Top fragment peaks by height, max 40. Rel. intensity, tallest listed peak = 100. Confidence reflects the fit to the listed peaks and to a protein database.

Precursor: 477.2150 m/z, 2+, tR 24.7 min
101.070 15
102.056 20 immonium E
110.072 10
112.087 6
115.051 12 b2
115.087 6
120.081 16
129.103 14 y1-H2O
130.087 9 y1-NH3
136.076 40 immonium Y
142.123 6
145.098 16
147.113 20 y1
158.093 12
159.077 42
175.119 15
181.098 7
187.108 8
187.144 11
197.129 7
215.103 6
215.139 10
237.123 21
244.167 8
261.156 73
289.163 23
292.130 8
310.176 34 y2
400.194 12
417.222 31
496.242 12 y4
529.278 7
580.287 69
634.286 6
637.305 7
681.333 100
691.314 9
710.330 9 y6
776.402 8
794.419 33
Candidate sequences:
1) GGEDVADYK 99%
PTMs: none
Elemental formula: C40H60N10O17
Error: +1.7 ppm
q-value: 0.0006
Order not shown by the fragments: D4-V5, A6-D7
Likely co-fragmented peptide: SALTYQGGR, 2+, precursor 476.75. Ions: 159.08 b2, 175.12 y1, 289.16 y3, 417.22 y4, 580.29 y5, 681.33 y6, 794.42 y7

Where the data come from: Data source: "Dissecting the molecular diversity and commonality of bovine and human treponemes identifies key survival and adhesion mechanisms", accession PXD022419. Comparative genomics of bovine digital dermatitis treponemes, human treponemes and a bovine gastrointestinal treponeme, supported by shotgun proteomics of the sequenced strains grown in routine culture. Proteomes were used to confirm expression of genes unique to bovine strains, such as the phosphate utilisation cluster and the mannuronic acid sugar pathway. Sample details: organism: Treponema sp. T19; material: cell pellet. Proteolysis: trypsin. The instrument in this experiment was Q Exactive.